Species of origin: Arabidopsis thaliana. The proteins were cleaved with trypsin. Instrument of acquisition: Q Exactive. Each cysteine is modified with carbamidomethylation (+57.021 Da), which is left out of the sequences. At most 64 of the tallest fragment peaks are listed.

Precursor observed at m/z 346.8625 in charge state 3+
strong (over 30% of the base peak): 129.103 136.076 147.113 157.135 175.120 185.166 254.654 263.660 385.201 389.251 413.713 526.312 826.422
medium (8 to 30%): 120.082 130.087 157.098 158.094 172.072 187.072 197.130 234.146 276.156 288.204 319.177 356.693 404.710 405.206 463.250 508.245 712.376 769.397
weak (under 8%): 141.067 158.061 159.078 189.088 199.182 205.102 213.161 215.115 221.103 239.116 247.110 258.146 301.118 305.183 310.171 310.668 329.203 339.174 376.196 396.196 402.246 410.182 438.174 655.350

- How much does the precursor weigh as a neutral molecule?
  With 1.00728 as the proton mass, (m/z − 1.00728) × 3 = 1037.566 Da.

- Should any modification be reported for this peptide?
  No.

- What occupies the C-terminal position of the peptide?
  Arginine (R)

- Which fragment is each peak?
  y1 = 175.120 | y8 2+ = 413.713 | a2 = 185.166 | y4 = 526.312 | y3 = 389.251 | y8 = 826.422 | y4 2+ = 263.660 | internal VG-CO = 129.103 | y7 2+ = 385.201 | y4-H2O 2+ = 254.654 | y2 = 288.204 | y9 2+ = 463.250 | y6 2+ = 356.693 | y1-NH3 = 158.094 | y7 = 769.397 | internal VG = 157.098 | y5-H2O 2+ = 319.177 | internal GE = 187.072 | y6 = 712.376 | y8-H2O 2+ = 404.710 | y8-NH3 2+ = 405.206 | internal GGG = 172.072 | y5 = 655.350 | b2 = 213.161 | b8 2+ = 376.196 | internal GE-CO = 159.078 | internal GGGE = 301.118 | internal HT = 239.116 | internal HT-H2O = 221.103

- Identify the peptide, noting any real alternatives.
  IVGGGEHTLR, 99%

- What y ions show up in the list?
  y1, y2, y3, y4, y5, y6, y7, y8 and y9.

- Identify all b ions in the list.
  b2 and b8.

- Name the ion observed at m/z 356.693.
  That peak, m/z 356.693, is y6 2+: the last 6 residues (GEHTLR), charge 2+.